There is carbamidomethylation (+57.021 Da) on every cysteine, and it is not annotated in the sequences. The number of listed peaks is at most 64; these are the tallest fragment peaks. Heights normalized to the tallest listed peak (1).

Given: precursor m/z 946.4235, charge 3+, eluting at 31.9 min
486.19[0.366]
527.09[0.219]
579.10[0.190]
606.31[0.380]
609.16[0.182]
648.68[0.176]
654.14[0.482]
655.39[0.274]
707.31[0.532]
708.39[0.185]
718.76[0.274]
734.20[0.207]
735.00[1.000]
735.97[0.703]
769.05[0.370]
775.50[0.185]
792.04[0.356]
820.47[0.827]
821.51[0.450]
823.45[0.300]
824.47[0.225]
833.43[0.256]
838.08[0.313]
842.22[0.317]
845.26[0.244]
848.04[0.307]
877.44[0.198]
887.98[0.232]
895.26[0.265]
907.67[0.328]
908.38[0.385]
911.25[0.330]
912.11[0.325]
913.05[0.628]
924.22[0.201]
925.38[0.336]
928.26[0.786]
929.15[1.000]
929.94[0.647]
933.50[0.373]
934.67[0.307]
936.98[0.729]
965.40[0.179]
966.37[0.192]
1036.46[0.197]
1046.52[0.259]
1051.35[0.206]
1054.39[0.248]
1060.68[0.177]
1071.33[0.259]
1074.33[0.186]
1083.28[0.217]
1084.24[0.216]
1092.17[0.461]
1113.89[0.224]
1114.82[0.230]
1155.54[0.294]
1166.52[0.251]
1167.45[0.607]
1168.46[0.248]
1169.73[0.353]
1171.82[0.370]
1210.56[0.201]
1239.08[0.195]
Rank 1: unknown
Neutral mass: 2836.249 Da

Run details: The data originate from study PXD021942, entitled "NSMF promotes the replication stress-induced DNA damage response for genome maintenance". The biological source of the sample is Homo sapiens. The sample: strain: HEK293T; material: cell lysate; extract: FLAG-M2 immunoprecipitation, in-gel digest. Proteins were subjected to digestion with trypsin. Fragmentation was carried out by CID, with Orbitrap Fusion Lumos as the instrument. Fragment m/z values are accurate only to about 0.5.